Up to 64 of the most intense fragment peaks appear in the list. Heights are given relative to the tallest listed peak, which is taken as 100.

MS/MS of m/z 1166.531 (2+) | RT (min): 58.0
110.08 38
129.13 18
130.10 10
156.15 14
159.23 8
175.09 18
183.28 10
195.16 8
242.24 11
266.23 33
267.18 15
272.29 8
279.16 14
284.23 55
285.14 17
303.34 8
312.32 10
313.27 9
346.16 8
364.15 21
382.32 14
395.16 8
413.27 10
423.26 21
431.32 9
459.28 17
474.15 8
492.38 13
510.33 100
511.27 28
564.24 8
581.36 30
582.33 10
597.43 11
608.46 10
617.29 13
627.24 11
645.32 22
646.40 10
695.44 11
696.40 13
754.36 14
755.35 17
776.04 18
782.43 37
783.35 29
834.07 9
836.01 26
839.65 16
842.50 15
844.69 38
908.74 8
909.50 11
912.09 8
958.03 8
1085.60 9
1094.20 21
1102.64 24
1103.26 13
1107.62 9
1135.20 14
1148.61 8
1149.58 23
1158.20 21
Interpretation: KGGSEWHGSWNTYFNAPEHK [99%]
Formula: C106H142N30O31
Theoretical neutral mass: 2331.0457 Da
Bonds covered: 10 of 19
Precursor neutral mass: 2331.047 Da
Fragment ions:
mz,ion
110.08,imm(H)
129.13,y1-H2O
159.23,imm(W)
266.23,y2-H2O
284.23,y2
413.27,y3
431.32,a5
459.28,b5
510.33,y4
511.27,y4 isotope
564.24,y5-NH3
581.36,y5
582.33,y5 isotope
617.29,a6
645.32,b6
646.40,b6 isotope
695.44,y6
754.36,a7
776.04,y13 2+
782.43,b7
842.50,y7
844.69,y14 2+
909.50,b9-NH3
912.09,b16 2+
1102.64,y19 2+

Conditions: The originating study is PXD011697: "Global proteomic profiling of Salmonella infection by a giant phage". Sample from Salmonella phage SPN3US. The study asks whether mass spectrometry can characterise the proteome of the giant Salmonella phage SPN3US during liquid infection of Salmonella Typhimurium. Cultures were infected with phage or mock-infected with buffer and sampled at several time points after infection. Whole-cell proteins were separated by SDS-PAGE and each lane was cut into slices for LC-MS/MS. Digestion was done with trypsin. For these measurements the instrument was Orbitrap Fusion Lumos. The fragment scans are low resolution (about ±0.5 m/z).